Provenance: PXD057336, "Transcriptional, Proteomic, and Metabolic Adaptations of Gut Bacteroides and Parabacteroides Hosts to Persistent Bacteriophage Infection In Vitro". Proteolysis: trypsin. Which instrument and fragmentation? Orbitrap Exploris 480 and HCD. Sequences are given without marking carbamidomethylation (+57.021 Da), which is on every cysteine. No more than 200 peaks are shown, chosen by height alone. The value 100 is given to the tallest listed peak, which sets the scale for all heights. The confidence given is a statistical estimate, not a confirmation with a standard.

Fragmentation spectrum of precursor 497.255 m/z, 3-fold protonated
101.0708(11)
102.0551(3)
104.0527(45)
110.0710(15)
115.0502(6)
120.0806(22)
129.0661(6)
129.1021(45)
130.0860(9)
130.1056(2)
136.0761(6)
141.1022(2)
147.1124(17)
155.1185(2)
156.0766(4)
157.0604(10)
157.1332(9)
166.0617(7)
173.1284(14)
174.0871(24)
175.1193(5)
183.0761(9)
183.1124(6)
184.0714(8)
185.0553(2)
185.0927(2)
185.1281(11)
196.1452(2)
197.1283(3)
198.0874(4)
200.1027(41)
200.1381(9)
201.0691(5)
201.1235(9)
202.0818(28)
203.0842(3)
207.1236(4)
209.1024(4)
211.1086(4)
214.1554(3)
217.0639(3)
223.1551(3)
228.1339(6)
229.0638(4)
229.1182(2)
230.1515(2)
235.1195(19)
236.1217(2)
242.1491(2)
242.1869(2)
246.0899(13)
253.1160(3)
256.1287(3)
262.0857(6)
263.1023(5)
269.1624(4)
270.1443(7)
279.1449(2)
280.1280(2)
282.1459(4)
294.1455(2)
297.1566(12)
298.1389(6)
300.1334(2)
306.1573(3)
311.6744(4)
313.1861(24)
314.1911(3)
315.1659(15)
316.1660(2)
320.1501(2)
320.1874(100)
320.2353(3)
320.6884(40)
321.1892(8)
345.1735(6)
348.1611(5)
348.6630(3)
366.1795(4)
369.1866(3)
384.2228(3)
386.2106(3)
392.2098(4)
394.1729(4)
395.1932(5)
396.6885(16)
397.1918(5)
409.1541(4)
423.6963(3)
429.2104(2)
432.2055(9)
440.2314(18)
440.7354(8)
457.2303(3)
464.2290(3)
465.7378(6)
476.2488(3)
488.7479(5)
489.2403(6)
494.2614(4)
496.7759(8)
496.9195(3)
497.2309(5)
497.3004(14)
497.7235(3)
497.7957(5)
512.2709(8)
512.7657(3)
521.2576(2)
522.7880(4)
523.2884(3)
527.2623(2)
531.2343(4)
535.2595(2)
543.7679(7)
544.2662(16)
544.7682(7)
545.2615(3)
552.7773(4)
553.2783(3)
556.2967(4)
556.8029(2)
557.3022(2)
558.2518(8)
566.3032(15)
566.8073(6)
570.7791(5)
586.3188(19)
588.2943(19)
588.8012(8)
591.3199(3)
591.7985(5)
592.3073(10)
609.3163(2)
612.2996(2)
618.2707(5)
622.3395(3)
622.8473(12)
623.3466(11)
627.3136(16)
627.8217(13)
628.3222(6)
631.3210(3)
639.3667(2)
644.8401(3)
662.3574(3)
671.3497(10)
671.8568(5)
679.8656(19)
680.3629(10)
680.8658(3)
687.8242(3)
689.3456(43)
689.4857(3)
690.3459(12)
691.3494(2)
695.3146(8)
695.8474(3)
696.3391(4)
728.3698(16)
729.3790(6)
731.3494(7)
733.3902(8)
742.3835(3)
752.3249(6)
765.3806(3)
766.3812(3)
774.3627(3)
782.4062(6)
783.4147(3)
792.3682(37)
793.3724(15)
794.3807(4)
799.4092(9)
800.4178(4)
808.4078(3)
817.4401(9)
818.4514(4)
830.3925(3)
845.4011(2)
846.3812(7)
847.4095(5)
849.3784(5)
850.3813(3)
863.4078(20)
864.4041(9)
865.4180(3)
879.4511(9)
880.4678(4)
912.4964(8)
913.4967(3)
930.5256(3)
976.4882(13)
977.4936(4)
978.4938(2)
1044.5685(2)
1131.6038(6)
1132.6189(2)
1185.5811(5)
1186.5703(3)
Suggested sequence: NSIAQIAPHYTM[+15.9949]K
Conf.: 99%
Lower-ranked matches: n/a
Modified residues: oxidation on M12; Formula: C65H104N18O20S; Monoisotopic mass: 1488.7395 Da; Intensity explained: 38%; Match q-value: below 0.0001; Residues whose order the peaks leave open: N1-S2
Fragment matches: imm(Q) 101.0708, imm(M) 104.0527, imm(H) 110.0710, y1-H2O 129.1021, y1-NH3 130.0860, y1-H2O M+1 130.1056, imm(Y) 136.0761, y1 147.1124, a2 174.0871, b2-H2O 184.0714, b2-NH3 185.0553, b2 202.0818, b2 M+1 203.0842, y2 294.1455, b3-H2O 297.1566, b3-NH3 298.1389, int(APH) 306.1573, int(IAQ) 313.1861, int(IAQ) M+1 314.1911, b3 315.1659, b3 M+1 316.1660, y5(2+) 348.1611, y5(2+) M+1 348.6630, int(AQIA) 384.2228, y3 395.1932, y6(2+) 396.6885, y6(2+) M+1 397.1918, y7-NH3(2+) 423.6963, y7(2+) 432.2055, y8(2+) 488.7479, y4-CH4SO 494.2614, y9-H2O(2+) 543.7679, y9-NH3(2+) 544.2662, y9-NH3(2+) M+1 544.7682, y9(2+) 552.7773, y9(2+) M+1 553.2783, y10-CH4SO(2+) 556.2967, y10-CH4SO(2+) M+1 556.8029, y10-CH4SO(2+) M+2 557.3022, y4 558.2518, y10(2+) 588.2943, y10(2+) M+1 588.8012, y5-CH4SO 631.3210, y11(2+) 644.8401, y5 695.3146, y6-CH4SO 728.3698, y6-CH4SO M+1 729.3790, y6-H2O 774.3627, y6 792.3682, y6 M+1 793.3724, y6 M+2 794.3807, y7-CH4SO 799.4092, y7-CH4SO M+1 800.4178, y7-H2O 845.4011, y7-NH3 846.3812, y7 863.4078, y7 M+1 864.4041, y8-CH4SO 912.4964, y8-CH4SO M+1 913.4967, y8 976.4882, y8 M+1 977.4936, y8 M+2 978.4938